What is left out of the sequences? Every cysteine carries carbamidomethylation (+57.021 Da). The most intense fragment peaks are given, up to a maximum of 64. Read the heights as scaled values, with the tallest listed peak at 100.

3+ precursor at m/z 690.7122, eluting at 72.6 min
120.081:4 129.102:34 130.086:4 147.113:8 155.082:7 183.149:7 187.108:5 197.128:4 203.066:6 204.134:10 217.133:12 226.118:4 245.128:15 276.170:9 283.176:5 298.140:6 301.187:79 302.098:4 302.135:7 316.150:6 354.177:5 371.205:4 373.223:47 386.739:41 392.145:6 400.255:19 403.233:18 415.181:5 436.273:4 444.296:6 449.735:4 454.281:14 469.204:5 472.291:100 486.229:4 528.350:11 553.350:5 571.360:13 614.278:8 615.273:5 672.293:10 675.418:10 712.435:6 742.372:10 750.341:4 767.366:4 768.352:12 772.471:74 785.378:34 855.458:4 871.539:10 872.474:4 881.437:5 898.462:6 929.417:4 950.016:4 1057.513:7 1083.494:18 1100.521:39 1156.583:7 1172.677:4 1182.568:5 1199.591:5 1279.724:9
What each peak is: {"147.113": "y1 +K", "204.134": "y2 +G", "301.187": "y3 +P", "400.255": "y4 +V", "528.350": "y5 +K", "675.418": "y6 +F", "772.471": "y7 +P", "386.739": "y7++", "871.539": "y8 +V", "436.273": "y8++", "1172.677": "y11 +SDV", "950.016": "y18++", "371.205": "b3 +[Carbamyl]-KAQ", "486.229": "b4 +D", "615.273": "b5 +E", "672.293": "b6 +G", "785.378": "b7 +L", "898.462": "b8 +L", "449.735": "b8++", "1100.521": "b10 +SD", "1199.591": "b11 +V", "129.102": "y1-H2O", "130.086": "y1-NH3", "187.108": "y2-NH3", "283.176": "y3-H2O", "226.118": "b2-NH3", "354.177": "b3-NH3", "469.204": "b4-NH3", "767.366": "b7-H2O", "768.352": "b7-NH3", "881.437": "b8-NH3", "1083.494": "b10-NH3", "1182.568": "b11-NH3", "155.082": "internal-PG", "197.128": "internal-VP", "203.066": "internal-SD", "217.133": "internal-PF-CO", "245.128": "internal-PF", "276.170": "internal-FK", "298.140": "internal-LSD-H2O", "302.098": "internal-DEG", "302.135": "internal-SDV", "316.150": "internal-LSD", "373.223": "internal-PFK", "415.181": "internal-DEGL", "472.291": "internal-VPFK", "120.081": "imm F"}
Leading candidate: [Carbamyl]-KAQDEGLLSDVVPFKVPGK - 99%
Modified residues: carbamylation on the N-terminus | Calculated monoisotopic mass: 2069.1157 Da | Share of listed intensity explained: 85% | Precursor neutral mass: 2069.115 Da

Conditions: The sample derives from Homo sapiens. Proteolytic enzyme: trypsin. The fragmentation method was HCD.